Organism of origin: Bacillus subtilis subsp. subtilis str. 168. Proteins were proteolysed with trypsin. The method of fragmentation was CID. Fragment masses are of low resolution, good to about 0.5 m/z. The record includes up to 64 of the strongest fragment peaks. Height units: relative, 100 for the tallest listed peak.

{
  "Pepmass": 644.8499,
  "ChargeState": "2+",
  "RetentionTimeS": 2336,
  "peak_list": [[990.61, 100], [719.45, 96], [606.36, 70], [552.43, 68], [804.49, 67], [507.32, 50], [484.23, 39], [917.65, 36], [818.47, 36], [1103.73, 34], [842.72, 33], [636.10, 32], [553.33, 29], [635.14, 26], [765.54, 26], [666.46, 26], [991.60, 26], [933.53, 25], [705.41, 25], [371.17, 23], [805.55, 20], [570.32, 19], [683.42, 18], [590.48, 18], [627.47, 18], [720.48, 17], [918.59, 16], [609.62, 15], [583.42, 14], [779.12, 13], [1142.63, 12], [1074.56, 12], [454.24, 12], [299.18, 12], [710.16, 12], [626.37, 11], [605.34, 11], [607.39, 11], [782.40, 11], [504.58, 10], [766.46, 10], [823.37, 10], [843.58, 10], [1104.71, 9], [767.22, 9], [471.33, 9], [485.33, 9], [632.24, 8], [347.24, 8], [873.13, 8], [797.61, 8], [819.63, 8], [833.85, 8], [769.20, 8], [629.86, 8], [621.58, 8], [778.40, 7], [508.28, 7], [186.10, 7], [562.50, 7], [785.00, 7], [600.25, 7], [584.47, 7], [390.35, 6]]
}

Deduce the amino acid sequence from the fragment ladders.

The precursor ion (m/z 644.8499, charge 2+) has a neutral mass of 1287.685 Da.

y series, reading in from the C-terminus, initial value water plus a proton (19.018):
y 347.24: +328.22 = residues not identified by this step
y 507.32: +160.08 = C(+57.02)
y 606.36: +99.04 = V
y 719.45: +113.09 = L/I
y 818.47: +99.02 = V
y 933.53: +115.06 = D
y 990.61: +57.08 = G
y 1103.73: +113.12 = L/I
Going from the last y ion to the whole peptide (MH+): 184.96 = a gap (could be A + N, or G + K/Q, in either order)

Beginning at a proton (1.007), read the b ions from the N-terminus:
b2 186.10: +185.09 = a gap (could be A + N, or G + K/Q, in either order)
b3 299.18: +113.08 = L/I
b5 471.33: +172.15 = a gap (could be A + T, or D + G, in either order)
b6 570.32: +98.99 = V
b7 683.42: +113.10 = L/I
b8 782.40: +98.98 = V
b 1142.63: +360.23 = residues not identified by this step
Going from the last b ion to the whole peptide (MH+ minus water): 128.05 = K/Q

The complement of y 347.24 lies 200.17 from b 1142.63: a gap (could be A + E, or L/I + S, or T + V, in either order)

Reading, N- to C-terminus: <185.09>LGDVLVC(cam)<200.17>(K/Q) (unresolved stretches are given as masses). L is written for L/I.

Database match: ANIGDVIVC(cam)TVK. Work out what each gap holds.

185.09 Da is AN, whose residues add up to 185.080.
200.17 Da is TV, whose residues add up to 200.116.
Total: 1287.686 Da calculated, 1287.685 Da from the precursor.

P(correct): 0.99
Fragment matches: 186.10 b2, 299.18 b3, 347.24 y3, 454.24 b5-NH3, 471.33 b5, 507.32 y4, 508.28 y4 iso1, 552.43 y10++, 570.32 b6, 606.36 y5, 607.39 y5 iso1, 609.62 y11++, 636.10 precursor-H2O++, 666.46 b7-NH3, 683.42 b7, 719.45 y6, 720.48 y6 iso1, 765.54 b8-NH3, 766.46 b8-NH3 iso1, 782.40 b8, 818.47 y7, 819.63 y7 iso1, 933.53 y8, 990.61 y9, 991.60 y9 iso1, 1103.73 y10, 1104.71 y10 iso1, 1142.63 b11